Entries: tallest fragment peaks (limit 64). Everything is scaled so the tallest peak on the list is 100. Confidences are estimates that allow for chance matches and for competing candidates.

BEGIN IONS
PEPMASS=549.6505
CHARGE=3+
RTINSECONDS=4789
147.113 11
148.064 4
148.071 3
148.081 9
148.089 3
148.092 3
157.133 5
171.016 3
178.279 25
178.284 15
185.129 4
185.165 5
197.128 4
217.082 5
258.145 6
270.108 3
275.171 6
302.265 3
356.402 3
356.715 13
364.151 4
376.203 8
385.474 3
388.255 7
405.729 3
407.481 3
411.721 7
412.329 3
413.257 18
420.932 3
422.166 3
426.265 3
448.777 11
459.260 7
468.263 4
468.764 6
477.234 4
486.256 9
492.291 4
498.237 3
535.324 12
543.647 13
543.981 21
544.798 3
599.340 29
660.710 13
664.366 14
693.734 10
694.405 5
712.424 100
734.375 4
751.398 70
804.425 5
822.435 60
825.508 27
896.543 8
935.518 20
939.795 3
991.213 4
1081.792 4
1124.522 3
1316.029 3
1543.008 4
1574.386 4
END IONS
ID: KEDILLLASEFIQK
Probability correct: 99%
Other candidates: none in contention
Chemical formula: C76H127N17O23
Calculated monoisotopic mass: 1645.9291 Da
Precursor mass error: +0.4 ppm
Explained intensity: 75%
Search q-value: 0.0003
Fragment annotation: 147.11 -> y1; 157.13 -> internal LA-CO; 185.13 -> internal LA; 217.08 -> internal SE; 258.15 -> b2; 275.17 -> y2; 356.72 -> b6^2+; 364.15 -> internal SEF; 376.20 -> y6^2+; 388.26 -> y3; 411.72 -> y7^2+; 413.26 -> b7^2+; 448.78 -> b8^2+; 459.26 -> y8-H2O^2+; 468.26 -> y8^2+; 477.23 -> internal SEFI; 486.26 -> b4; 492.29 -> b9^2+; 535.32 -> y4; 543.65 -> p-H2O^3+; 543.98 -> p-H2O^3+ 13C; 599.34 -> b5; 664.37 -> y5; 712.42 -> b6; 734.38 -> y6-NH3; 751.40 -> y6; 804.43 -> y7-H2O; 822.44 -> y7; 825.51 -> b7; 896.54 -> b8; 935.52 -> y8

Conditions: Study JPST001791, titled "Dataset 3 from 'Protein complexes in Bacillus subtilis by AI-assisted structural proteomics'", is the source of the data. The analysed material came from Bacillus subtilis subsp. subtilis str. 168. Conditions of this sample: strain: 168; material: cells, soluble proteome; treatment: in-cell crosslinking with DSSO; extract: crosslinked peptides enriched by cation exchange and size exclusion chromatography. Protease for the digest: trypsin. Analysis was carried out on Orbitrap Fusion Lumos.